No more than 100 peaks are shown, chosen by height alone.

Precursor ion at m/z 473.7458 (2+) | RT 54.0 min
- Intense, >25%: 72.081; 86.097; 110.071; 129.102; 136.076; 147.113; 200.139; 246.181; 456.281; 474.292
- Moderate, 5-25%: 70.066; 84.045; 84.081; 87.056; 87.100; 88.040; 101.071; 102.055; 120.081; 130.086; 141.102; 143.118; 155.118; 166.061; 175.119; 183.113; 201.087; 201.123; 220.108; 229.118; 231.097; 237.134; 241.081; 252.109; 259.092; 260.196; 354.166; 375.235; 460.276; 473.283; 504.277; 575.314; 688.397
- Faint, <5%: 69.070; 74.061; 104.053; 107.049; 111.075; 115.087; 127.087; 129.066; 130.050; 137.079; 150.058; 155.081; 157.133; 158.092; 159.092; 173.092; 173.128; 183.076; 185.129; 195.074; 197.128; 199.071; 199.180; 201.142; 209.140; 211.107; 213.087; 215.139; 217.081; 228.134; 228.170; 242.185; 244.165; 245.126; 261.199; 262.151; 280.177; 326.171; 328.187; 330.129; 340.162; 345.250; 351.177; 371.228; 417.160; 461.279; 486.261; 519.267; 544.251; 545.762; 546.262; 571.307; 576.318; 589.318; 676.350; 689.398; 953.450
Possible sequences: {"EELAELSR": "secure"}
Calculated mass: 945.4767 Da; Error: +0.3 ppm; Intensity explained: 25%; Backbone bonds with an ion: 6 of 7; Protein: Tetratricopeptide repeat protein 19, mitochondrial (Ttc19, Q8CC21); Position in protein: 352-359; Measured neutral mass: 945.477 Da; Order not fixed by the main ion series: none
Peak annotations: {"86.097": "imm(L/I)", "102.055": "a1", "575.314": "y5", "84.045": "imm(E-18)", "504.277": "y4", "175.119": "y1", "375.235": "y3", "688.397": "y6", "231.097": "a2", "259.092": "b2", "354.166": "b3-18", "87.100": "imm(L/I)+i", "241.081": "b2-18", "262.151": "y2", "576.318": "y5+i", "689.398": "y6+i", "158.092": "y1-17", "245.126": "y2-17", "486.261": "y4-18"}
Apparently also in the isolation window: NIVHNYSEAEIK, 3+, precursor 472.91. Ions: y1 147.113, b2 228.134, y2 260.196, y4 460.276, y5 589.318, y6 676.350, y8 953.450

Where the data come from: Taxon: Mus musculus. Recorded for this sample: genotype: wild type. The digesting enzyme was trypsin. MS2 spectra: HCD, acquired on Q Exactive Plus.